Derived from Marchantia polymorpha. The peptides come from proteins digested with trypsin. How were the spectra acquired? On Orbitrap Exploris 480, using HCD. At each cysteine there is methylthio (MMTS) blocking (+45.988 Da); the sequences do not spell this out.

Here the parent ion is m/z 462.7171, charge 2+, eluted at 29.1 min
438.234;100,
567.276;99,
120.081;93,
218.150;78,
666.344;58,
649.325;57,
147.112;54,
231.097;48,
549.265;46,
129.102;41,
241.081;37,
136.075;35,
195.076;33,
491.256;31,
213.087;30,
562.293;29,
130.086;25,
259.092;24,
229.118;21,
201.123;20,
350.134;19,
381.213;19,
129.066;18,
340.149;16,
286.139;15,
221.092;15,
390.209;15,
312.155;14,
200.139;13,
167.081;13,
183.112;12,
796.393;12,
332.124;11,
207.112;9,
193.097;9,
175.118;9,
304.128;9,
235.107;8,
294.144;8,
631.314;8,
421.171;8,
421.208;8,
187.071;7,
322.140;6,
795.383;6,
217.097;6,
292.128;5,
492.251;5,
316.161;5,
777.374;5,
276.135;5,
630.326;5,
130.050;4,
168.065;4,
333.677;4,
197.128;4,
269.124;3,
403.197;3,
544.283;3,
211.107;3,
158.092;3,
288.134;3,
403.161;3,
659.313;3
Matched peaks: y1 147.11; y2 218.15; y3 381.21; y4 438.23; y5 567.28; y6 666.34; y6^2 333.68; y7 795.38; b2 259.09; y1-H2O 129.10; y1-NH3 130.09; y2-H2O 200.14; y2-NH3 201.12; y4-NH3 421.21; y4-NH3^2 211.11; y5-H2O 549.27; y7-H2O 777.37; b2-H2O 241.08; b3-H2O 340.15; a2 231.10; internal EG 187.07; internal GY-CO 193.10; internal YA-CO 207.11; internal GY 221.09; internal EV 229.12; internal YA 235.11; internal VEG 286.14; internal GYA 292.13; internal EGY-H2O 332.12; internal EGY 350.13; internal EGYA 421.17; imm. Y 136.08
Sequence: EEVEGYAK (0.99)
PTMs: none | Chemical formula: C40H61N9O16 | Backbone bonds with an ion: 7 of 7 | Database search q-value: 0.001 | Stretches of unproven order: none
Apparently also in the isolation window: GAFSATGSAR/2 at m/z 462.73, with b2 129.07; y1 175.12; b3 276.14; y4 390.21; y5 491.26; y6 562.29; y7 649.33; y8 796.39